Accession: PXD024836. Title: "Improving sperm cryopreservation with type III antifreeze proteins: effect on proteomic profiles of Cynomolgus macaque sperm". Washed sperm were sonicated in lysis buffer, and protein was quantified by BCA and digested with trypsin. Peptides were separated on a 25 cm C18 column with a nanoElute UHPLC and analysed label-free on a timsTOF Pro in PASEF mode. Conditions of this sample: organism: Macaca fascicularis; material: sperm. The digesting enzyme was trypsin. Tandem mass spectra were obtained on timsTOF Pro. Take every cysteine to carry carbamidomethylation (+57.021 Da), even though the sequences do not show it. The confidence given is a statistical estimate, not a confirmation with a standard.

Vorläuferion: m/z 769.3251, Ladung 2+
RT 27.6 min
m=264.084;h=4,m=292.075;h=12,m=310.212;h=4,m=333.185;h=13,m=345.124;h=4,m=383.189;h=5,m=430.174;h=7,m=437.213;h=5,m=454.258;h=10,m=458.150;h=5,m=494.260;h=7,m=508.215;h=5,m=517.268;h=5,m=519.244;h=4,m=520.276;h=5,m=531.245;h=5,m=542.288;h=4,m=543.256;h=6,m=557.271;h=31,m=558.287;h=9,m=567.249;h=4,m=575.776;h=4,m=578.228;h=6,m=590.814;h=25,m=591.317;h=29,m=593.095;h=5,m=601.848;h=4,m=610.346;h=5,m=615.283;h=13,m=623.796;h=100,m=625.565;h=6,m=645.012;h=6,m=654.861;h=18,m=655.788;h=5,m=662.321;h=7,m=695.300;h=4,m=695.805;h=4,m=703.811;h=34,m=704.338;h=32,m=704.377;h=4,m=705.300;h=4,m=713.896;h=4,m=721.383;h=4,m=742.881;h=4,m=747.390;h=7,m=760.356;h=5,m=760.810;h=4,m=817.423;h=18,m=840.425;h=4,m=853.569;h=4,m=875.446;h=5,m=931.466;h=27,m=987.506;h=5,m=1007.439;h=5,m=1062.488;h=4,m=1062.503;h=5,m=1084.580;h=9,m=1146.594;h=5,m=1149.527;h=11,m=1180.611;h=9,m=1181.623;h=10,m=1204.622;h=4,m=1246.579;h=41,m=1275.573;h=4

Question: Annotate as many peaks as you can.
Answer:
264.084 → a2
292.075 → b2
333.185 → y3
458.150 → b4-H2O
543.256 → internal PSMNL
557.271 → y5
615.283 → y11-NH3^2
623.796 → y11^2
695.300 → y12-NH3^2
695.805 → y12-NH3^2+i
703.811 → y12^2
704.338 → y6
760.810 → precursor-NH3^2
817.423 → y7
931.466 → y8
1062.503 → y9
1149.527 → y10
1246.579 → y11

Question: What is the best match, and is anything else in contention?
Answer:
- MCPSMNLFSHGTR: fairly confident, 90%

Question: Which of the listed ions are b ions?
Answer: b2.

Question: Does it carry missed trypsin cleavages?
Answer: Missed sites: 0.

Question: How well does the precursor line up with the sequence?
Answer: The calculated m/z equals 769.3391; accordingly, the error equals -18.2 ppm.

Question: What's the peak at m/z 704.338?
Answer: The peak at m/z 704.338 belongs to y6, i.e. the last 6 residues (FSHGTR), charge 1+.